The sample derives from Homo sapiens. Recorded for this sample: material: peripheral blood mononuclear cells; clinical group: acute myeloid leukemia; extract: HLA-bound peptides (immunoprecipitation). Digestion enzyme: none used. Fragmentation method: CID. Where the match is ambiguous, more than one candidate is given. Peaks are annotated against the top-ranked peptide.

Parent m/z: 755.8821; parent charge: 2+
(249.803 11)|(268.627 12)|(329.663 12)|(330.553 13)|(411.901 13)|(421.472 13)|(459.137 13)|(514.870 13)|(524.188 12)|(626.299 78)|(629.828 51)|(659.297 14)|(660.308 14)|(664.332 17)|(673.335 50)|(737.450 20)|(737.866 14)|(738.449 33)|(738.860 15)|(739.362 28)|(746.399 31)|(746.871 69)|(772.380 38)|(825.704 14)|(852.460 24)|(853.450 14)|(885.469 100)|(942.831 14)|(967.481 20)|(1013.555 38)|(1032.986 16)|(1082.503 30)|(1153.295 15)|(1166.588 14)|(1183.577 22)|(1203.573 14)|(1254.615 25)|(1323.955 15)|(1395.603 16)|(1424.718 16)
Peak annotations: 626.30: y5 | 852.46: y7 +II | 967.48: y8 +D | 1082.50: y9 +D | 1183.58: y10 +T | 1254.62: y11 +A | 659.30: b6 | 772.38: b7 +I | 885.47: b8 +I | 1013.56: b9 +K | 629.83: b11(2+) +NM | 673.34: b12(2+) +S | 664.33: b12-H2O(2+) | 746.87: parent-H2O(2+)
Proposed peptides:
- KQATDDIIKNMSF (0.99)
Modified residues: none; Formula: C65H107N17O22S; Precursor mass error: -0.1 ppm; Intensity explained: 58%; Bonds covered: 10 of 12; From protein: Intraflagellar transport protein 74 homolog (IFT74, Q96LB3); Residues: 212-224; Organism: Homo sapiens; Measured neutral mass: 1509.750 Da; Residues the ladder does not order: K1-Q2, N10-M11